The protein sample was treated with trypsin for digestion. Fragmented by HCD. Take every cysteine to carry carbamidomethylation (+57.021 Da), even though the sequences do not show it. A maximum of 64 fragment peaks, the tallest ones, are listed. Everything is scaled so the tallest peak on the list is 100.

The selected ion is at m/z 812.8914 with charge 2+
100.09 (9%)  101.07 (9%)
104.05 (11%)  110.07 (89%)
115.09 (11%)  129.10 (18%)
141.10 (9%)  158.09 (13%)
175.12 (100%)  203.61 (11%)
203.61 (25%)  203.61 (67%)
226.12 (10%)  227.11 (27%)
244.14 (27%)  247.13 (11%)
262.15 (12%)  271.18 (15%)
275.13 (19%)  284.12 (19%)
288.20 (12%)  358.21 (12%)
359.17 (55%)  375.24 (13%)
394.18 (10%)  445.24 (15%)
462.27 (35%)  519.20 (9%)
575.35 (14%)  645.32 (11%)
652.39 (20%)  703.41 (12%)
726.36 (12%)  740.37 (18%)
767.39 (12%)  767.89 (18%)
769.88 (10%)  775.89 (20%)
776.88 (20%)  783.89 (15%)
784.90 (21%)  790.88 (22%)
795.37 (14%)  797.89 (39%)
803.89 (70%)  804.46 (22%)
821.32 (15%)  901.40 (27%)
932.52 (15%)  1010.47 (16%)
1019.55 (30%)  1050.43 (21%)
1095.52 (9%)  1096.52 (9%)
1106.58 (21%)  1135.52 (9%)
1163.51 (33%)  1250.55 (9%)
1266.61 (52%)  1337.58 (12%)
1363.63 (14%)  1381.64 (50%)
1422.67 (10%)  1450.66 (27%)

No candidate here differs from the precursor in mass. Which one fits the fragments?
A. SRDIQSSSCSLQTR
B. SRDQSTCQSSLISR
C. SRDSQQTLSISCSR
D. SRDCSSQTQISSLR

Choose D, SRDCSSQTQISSLR.

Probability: 99%
Explained peaks:
101.07: immonium Q
158.09: y1-NH3
175.12: y1
227.11: b2-NH3
244.14: b2
271.18: y2-NH3
288.20: y2
358.21: y3-NH3
359.17: b3
375.24: y3
445.24: y4-NH3
462.27: y4
519.20: b4
575.35: y5
703.41: y6
803.89: precursor-H2O++
804.46: y7
821.32: b7
932.52: y8
1019.55: y9
1050.43: b9
1106.58: y10
1135.52: a10
1163.51: b10
1250.55: b11
1266.61: y11
1337.58: b12
1363.63: y12-H2O
1381.64: y12
1422.67: a13
1450.66: b13